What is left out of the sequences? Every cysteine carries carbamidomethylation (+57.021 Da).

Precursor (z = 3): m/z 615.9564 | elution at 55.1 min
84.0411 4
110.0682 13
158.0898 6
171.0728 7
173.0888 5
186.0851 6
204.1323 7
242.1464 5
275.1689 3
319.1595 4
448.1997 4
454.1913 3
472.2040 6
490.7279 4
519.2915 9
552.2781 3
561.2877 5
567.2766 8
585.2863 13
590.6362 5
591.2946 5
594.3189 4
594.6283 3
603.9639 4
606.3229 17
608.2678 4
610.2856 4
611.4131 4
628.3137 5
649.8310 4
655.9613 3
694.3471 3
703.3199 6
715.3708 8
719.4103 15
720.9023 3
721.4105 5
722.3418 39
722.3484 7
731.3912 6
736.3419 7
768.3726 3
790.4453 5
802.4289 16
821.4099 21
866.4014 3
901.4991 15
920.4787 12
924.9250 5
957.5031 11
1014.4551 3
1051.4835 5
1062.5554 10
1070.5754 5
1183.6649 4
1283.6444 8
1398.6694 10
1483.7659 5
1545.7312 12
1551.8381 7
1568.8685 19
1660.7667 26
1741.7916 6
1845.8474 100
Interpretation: NADFDGDEMNLHVLQK
Certainty: tentative
Measured neutral mass: 1844.847 Da
Fragment annotation: 275.1689 -> y2, 1283.6444 -> y11, 1398.6694 -> y12, 1545.7312 -> y13, 1660.7667 -> y14, 866.4014 -> y15++, 186.0851 -> b2, 158.0898 -> a2, 610.2856 -> prec-NH3+++, 1845.8474 -> prec

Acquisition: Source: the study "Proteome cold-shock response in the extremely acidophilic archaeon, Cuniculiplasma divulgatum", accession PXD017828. The sample material stems from Cuniculiplasma divulgatum. Recorded for this sample: strain: S5 (JCM 30642T); material: cells; medium: modified DSMZ medium 88. The peptides come from proteins digested with trypsin.